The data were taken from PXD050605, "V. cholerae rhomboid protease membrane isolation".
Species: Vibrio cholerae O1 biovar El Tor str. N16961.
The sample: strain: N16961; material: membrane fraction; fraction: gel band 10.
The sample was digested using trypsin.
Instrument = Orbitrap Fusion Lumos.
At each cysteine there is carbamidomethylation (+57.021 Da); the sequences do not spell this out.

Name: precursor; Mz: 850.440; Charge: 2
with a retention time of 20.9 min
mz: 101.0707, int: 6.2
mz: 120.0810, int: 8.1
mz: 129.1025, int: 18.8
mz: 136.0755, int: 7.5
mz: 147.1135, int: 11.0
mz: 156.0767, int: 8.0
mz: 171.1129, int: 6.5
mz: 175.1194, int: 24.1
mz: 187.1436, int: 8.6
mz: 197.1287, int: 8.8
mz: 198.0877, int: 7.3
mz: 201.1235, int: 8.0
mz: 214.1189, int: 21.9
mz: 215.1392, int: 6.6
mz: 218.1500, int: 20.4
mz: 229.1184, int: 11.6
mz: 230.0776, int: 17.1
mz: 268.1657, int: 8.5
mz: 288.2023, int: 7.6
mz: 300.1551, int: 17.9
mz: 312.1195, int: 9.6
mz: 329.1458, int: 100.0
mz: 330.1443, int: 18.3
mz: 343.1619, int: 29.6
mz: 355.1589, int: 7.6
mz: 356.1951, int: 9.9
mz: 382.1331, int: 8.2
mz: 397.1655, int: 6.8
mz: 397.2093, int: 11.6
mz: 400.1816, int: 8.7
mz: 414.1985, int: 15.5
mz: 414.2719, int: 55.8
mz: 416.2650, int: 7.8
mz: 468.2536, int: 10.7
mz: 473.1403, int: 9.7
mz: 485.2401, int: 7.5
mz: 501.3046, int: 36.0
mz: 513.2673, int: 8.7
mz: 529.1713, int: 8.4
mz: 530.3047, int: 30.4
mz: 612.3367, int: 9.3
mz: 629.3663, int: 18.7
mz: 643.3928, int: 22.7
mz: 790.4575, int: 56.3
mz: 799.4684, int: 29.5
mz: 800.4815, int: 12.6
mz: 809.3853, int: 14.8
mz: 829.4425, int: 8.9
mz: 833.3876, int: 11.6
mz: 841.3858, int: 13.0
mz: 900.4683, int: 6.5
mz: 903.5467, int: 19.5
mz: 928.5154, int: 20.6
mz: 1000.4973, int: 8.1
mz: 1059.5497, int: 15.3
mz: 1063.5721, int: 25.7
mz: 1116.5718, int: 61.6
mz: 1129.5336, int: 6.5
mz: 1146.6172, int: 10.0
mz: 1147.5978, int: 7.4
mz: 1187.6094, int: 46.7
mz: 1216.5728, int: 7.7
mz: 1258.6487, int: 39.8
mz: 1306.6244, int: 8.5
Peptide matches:
  VNDLAAGMEGIQSPVAK (confident, 99%)
Modified residues: none
Calculated monoisotopic mass: 1698.8611 Da
Backbone bonds with an ion: 13 of 16
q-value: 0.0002
Species: Vibrio cholerae
Order taken from the database: V1-N2, G10-I11, P14-V15
Explained peaks:
| m/z | ion |
|---|---|
| 101.0707 | imm Q |
| 129.1025 | y1-H2O |
| 147.1135 | y1 |
| 171.1129 | int(GI) |
| 197.1287 | int(PV) |
| 201.1235 | y2-NH3 |
| 214.1189 | b2 |
| 218.1500 | y2 |
| 229.1184 | int(DL) |
| 230.0776 | int(ND) |
| 268.1657 | int(PVA) |
| 300.1551 | int(DLA) |
| 312.1195 | b3-NH3 |
| 329.1458 | b3 |
| 343.1619 | int(NDL) |
| 414.1985 | int(NDLA) |
| 414.2719 | y4 |
| 501.3046 | y5 |
| 513.2673 | b5 |
| 612.3367 | y6-NH3 |
| 629.3663 | y6 |
| 799.4684 | y8 |
| 928.5154 | y9 |
| 1059.5497 | y10 |
| 1116.5718 | y11 |
| 1187.6094 | y12 |
| 1258.6487 | y13 |